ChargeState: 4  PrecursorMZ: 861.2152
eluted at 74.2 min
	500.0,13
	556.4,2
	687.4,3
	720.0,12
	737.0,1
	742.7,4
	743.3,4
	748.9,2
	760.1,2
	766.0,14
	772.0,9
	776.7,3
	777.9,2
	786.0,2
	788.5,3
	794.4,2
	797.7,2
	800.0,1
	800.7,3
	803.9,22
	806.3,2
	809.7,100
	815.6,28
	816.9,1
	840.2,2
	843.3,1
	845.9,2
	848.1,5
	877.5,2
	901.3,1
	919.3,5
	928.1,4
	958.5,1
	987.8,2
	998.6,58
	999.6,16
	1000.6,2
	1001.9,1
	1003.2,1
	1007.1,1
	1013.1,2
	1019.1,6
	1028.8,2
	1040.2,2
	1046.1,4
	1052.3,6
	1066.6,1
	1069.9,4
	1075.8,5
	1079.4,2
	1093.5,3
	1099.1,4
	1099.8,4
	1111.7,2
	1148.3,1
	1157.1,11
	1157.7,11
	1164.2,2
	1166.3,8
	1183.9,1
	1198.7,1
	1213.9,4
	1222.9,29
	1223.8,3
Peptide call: LFRELEAVAPEHTIFTSNTSSIPITDIAVAAK (firm)
Modified residues: none
Matched intensity: 67%
Bonds covered: 7 of 31
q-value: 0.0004
Neutral mass: 3440.832 Da
Order not shown by the fragments: L1-I14, S17-T19, P23-T25, D26-K32
Ions assigned:
	500.0,13 <y10 2+>
	556.4,2 <n/a>
	687.4,3 <y7>
	720.0,12 <b19 3+>
	737.0,1 <n/a>
	742.7,4 <n/a>
	743.3,4 <n/a>
	748.9,2 <n/a>
	760.1,2 <n/a>
	766.0,14 <n/a>
	772.0,9 <n/a>
	776.7,3 <n/a>
	777.9,2 <n/a>
	786.0,2 <n/a>
	788.5,3 <n/a>
	794.4,2 <y16 2+>
	797.7,2 <n/a>
	800.0,1 <n/a>
	800.7,3 <n/a>
	803.9,22 <b14 2+>
	806.3,2 <n/a>
	809.7,100 <b22-H2O 3+>
	815.6,28 <b22 3+>
	816.9,1 <n/a>
	840.2,2 <n/a>
	843.3,1 <n/a>
	845.9,2 <n/a>
	848.1,5 <n/a>
	877.5,2 <b15 2+>
	901.3,1 <n/a>
	919.3,5 <n/a>
	928.1,4 <b16 2+>
	958.5,1 <n/a>
	987.8,2 <n/a>
	998.6,58 <y10>
	999.6,16 <y10 isotope>
	1000.6,2 <n/a>
	1001.9,1 <n/a>
	1003.2,1 <n/a>
	1007.1,1 <n/a>
	1013.1,2 <n/a>
	1019.1,6 <n/a>
	1028.8,2 <n/a>
	1040.2,2 <n/a>
	1046.1,4 <n/a>
	1052.3,6 <n/a>
	1066.6,1 <n/a>
	1069.9,4 <n/a>
	1075.8,5 <n/a>
	1079.4,2 <n/a>
	1093.5,3 <n/a>
	1099.1,4 <n/a>
	1099.8,4 <n/a>
	1111.7,2 <n/a>
	1148.3,1 <n/a>
	1157.1,11 <b21-H2O 2+>
	1157.7,11 <n/a>
	1164.2,2 <n/a>
	1166.3,8 <b21 2+>
	1183.9,1 <n/a>
	1198.7,1 <n/a>
	1213.9,4 <n/a>
	1222.9,29 <b22 2+>
	1223.8,3 <n/a>

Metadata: The analysed material came from Magallana gigas. The sample: material: gill mitochondria. Digestion of the proteins employed trypsin. MS2 fragmentation method: CID. Expect fragment mass errors of up to 0.5 m/z.